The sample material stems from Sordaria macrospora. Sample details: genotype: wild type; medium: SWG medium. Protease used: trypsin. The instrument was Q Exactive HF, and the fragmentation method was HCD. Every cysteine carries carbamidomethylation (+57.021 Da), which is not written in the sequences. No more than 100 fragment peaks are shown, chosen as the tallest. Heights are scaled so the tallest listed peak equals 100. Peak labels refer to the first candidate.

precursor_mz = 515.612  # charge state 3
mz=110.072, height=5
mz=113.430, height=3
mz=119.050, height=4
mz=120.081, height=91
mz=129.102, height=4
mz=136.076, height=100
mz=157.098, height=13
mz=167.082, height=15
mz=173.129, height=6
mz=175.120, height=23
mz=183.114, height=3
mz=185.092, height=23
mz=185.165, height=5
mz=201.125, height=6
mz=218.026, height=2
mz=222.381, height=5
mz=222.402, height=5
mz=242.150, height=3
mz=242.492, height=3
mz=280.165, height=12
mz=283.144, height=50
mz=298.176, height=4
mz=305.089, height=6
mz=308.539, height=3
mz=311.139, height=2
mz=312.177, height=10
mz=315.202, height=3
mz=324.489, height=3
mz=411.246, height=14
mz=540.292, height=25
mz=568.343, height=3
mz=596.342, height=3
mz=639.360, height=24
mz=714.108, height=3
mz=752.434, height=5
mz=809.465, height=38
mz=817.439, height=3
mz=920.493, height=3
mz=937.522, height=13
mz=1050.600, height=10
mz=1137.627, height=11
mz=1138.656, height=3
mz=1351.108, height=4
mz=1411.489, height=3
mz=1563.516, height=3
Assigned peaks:
110.072 → immonium H
120.081 → immonium F
136.076 → immonium Y
157.098 → int(PS-28)
167.082 → int(PS-18)
173.129 → int(SL-28)
175.120 → y1
183.114 → int(SL-18)
185.092 → int(PS)
201.125 → int(SL)
242.150 → int(LQ)
280.165 → int(PSL-18)
283.144 → a2
298.176 → int(PSL)
311.139 → b2
312.177 → y2
411.246 → y3
540.292 → y4
596.342 → int(PSLQGL)
639.360 → y5
752.434 → y6
809.465 → y7
920.493 → y8-17
937.522 → y8
1050.600 → y9
1137.627 → y10
ID: FYPSLQGLVEVHR
Certainty: firm
Runners-up: none
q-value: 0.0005
Stretches of unproven order: F1-Y2